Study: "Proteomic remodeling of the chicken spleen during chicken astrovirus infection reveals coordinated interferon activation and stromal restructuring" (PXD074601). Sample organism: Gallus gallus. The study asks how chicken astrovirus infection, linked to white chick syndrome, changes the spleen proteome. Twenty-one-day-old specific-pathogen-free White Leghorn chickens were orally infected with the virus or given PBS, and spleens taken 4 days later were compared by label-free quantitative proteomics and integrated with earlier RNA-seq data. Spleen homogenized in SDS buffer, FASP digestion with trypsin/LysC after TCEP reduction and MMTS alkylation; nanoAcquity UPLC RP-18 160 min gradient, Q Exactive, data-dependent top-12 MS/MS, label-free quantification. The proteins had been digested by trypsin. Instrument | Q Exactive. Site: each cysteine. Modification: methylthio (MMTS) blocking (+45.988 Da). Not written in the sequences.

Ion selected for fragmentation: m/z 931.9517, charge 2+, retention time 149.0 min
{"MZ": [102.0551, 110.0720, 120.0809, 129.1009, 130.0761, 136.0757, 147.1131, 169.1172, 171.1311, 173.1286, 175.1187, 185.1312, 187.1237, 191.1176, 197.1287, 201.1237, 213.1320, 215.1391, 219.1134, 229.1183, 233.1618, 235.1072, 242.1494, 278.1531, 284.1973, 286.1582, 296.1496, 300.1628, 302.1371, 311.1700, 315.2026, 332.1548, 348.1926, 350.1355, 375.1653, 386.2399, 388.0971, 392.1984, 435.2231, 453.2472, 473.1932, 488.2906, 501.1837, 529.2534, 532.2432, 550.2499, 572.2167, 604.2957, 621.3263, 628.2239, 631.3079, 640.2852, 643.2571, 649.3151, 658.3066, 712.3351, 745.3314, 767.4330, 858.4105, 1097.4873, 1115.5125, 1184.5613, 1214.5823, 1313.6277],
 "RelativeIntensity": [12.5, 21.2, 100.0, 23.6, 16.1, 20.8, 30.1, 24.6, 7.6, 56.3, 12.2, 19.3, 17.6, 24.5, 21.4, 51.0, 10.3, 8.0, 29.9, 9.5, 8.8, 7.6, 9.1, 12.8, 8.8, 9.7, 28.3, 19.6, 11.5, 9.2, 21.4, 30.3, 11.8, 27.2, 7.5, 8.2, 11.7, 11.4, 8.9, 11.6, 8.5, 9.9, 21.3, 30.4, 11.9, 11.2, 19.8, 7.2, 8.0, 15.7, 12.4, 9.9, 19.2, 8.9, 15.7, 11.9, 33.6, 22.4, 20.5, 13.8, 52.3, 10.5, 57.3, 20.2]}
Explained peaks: [(147.1131, "y1"), (278.1531, "y2"), (392.1984, "y3"), (529.2534, "y4"), (658.3066, "y5"), (745.3314, "y6"), (858.4105, "y7"), (1115.5125, "y9"), (1214.5823, "y10"), (201.1237, "b2"), (348.1926, "b3"), (435.2231, "b4"), (550.2499, "b5"), (649.3151, "b6"), (129.1009, "y1-H2O"), (375.1653, "y3-NH3"), (640.2852, "y5-H2O"), (1097.4873, "y9-H2O"), (532.2432, "b5-H2O"), (631.3079, "b6-H2O"), (173.1286, "a2"), (621.3263, "a6"), (229.1183, "internal VE"), (235.1072, "internal FS"), (242.1494, "internal QL"), (302.1371, "internal SDV"), (350.1355, "internal FSD"), (102.0551, "E immonium"), (110.0720, "H immonium"), (120.0809, "F immonium")]
Candidate sequences:
1. SLFSDVVEQLSEHNMK - 0.99
Modifications: none
Elemental formula: C80H127N21O28S
Cleavages seen: 13 of 15
Protein match: Laminin subunit alpha-4 (LAMA4, A0A8V0YSK9)
Taxon: Gallus gallus